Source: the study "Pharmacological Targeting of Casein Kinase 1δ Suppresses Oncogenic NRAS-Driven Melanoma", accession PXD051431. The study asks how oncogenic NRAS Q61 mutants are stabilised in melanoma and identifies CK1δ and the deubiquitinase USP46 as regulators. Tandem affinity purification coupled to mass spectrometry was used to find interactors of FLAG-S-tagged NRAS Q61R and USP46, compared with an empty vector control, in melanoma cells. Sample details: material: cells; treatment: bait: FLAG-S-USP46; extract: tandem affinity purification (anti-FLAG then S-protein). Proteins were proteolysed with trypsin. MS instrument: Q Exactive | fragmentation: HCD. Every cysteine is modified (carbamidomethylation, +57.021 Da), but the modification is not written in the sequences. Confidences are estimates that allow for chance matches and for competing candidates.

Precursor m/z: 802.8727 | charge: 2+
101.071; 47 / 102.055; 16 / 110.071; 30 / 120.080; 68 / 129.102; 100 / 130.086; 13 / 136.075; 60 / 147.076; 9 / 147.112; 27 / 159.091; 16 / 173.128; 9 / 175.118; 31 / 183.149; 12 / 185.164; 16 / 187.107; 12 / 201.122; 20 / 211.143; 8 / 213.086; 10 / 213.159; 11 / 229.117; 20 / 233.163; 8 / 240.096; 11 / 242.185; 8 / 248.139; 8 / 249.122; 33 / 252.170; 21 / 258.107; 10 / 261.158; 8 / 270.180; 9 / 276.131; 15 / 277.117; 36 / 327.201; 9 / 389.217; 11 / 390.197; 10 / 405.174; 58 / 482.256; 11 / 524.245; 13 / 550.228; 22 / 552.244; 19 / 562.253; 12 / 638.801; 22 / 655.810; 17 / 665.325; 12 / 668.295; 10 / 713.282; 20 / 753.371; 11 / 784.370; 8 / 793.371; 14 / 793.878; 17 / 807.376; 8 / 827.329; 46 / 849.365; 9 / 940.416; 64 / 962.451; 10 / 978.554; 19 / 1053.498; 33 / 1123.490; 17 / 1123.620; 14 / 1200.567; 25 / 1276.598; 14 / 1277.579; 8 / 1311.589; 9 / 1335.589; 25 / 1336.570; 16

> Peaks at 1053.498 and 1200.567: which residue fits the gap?
The gap amounts to 147.069; the matching residue is phenylalanine (F) at residue mass 147.068.

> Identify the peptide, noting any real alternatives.
FEQFIINYCNEK - 0.98

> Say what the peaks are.
ion	m/z
y1-H2O	129.10
imm. F	120.08
y7	940.42
imm. Y	136.08
b3	405.17
imm. Q	101.07
y6	827.33
b2	277.12
a2	249.12
y8	1053.50
y1	147.11
y9	1200.57
y4	550.23
b4	552.24
y10-H2O++	655.81
imm. E	102.06
int(QF)	276.13
y1-NH3	130.09
a4	524.25
b5	665.33
int(EQ-H2O)	240.10
int(QFI)	389.22
y3	390.20
int(EQ)	258.11
b10-H2O	1311.59
int(FI-CO)	233.16
int(QF-CO)	248.14
int(FI)	261.16